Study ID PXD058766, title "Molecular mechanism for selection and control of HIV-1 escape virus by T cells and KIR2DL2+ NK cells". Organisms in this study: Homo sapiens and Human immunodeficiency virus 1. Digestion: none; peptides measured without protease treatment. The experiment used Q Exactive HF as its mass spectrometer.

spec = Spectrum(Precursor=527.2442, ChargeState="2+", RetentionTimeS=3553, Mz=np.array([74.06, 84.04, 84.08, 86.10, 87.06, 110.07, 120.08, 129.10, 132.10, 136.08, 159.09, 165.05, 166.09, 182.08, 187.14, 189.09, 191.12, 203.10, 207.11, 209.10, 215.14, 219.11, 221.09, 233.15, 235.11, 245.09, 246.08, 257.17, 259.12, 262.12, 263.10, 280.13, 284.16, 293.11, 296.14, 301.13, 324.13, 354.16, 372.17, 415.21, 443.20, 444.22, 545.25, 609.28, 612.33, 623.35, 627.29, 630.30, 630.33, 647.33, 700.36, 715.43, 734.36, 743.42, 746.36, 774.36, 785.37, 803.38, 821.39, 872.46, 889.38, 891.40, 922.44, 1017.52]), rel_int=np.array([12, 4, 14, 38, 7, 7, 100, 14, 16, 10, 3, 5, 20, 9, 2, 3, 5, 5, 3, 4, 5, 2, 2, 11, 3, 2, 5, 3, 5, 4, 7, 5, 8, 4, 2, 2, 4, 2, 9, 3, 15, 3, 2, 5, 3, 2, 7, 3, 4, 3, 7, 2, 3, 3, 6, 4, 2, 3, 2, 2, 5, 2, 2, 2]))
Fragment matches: 166.09 = y1 +F, 280.13 = y2 +N, 235.11 = b2 +FS, 372.17 = b3 +H, 443.20 = b4 +A, 627.29 = b6 +PS, 774.36 = b7 +F, 262.12 = y2-H2O, 263.10 = y2-NH3, 889.38 = y8-NH3, 354.16 = b3-H2O, 609.28 = b6-H2O, 207.11 = a2, 415.21 = a4, 746.36 = a7, 209.10 = int HA, 296.14 = int SHA, 87.06 = N immonium, 110.07 = H immonium, 120.08 = F immonium
Proposed peptide: FSHAPSFNF
Reliability: very strong, 99%
Modifications: none
Bond coverage: 6 of 8
Source protein: F-box only protein 30 (FBXO30, Q8TB52)
Protein's organism: Homo sapiens
Order taken from the database: F1-S2, P5-S6